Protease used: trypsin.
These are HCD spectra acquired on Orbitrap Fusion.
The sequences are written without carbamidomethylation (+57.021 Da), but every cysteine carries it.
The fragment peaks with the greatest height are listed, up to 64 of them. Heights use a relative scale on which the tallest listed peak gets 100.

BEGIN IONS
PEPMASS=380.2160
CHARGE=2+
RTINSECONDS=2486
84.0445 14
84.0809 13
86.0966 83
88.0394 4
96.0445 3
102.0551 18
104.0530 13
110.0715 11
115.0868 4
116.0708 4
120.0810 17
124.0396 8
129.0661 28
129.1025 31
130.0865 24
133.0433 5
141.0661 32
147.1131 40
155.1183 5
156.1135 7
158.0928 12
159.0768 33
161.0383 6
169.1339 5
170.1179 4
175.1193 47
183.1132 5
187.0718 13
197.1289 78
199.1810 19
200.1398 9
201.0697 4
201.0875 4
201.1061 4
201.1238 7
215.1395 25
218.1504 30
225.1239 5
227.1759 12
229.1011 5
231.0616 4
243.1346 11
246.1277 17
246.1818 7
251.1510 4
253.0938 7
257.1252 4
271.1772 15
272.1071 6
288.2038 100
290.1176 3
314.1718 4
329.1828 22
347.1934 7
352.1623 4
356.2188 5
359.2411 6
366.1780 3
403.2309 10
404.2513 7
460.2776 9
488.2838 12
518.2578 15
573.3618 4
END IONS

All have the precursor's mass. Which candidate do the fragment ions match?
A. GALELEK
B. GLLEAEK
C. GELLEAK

The answer is C. Series b and y, matched ions: 2 for A, 2 for B and 6 for C.

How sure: almost certain, 99%
Peak annotations: 86.0966 Imm-L/I | 147.1131 y1 | 159.0768 a2 | 129.1025 y1-H2O | 218.1504 y2 | 130.0865 y1-NH3 | 329.1828 y3-H2O | 102.0551 Imm-E | 84.0445 Imm-E-H2O | 187.0718 b2 | 84.0809 Imm-K-NH3 | 460.2776 y4 | 200.1398 y2-H2O | 201.1238 y2-NH3 | 347.1934 y3 | 356.2188 int(ELL) | 573.3618 y5 | 314.1718 int(LEA)